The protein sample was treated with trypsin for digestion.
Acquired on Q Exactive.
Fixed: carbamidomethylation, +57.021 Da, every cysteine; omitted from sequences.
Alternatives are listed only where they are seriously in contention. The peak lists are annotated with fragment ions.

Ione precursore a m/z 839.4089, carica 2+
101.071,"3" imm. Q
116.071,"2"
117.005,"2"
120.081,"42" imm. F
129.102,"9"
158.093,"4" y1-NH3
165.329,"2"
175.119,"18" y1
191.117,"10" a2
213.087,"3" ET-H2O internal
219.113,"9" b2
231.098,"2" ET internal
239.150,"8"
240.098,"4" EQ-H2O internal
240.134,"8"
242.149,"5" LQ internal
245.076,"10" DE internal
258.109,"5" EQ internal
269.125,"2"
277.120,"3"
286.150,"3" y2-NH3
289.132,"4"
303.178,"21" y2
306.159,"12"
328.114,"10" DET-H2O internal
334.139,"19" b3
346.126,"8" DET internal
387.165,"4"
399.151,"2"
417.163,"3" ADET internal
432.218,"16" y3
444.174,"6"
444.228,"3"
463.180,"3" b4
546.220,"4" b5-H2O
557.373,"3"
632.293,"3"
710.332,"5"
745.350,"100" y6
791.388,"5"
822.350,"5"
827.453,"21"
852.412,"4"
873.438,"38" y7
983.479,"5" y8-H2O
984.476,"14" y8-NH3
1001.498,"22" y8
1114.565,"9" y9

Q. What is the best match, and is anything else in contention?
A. FADETLQKPTDEQR
Chance of being right: 0.99

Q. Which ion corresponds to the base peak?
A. m/z 745.350 corresponds to y6, i.e. the last 6 residues (PTDEQR), charge 1+.

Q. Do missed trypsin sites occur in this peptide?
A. No site was missed.

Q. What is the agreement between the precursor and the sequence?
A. The calculated value is m/z 839.4076, and the resulting error is +1.6 ppm.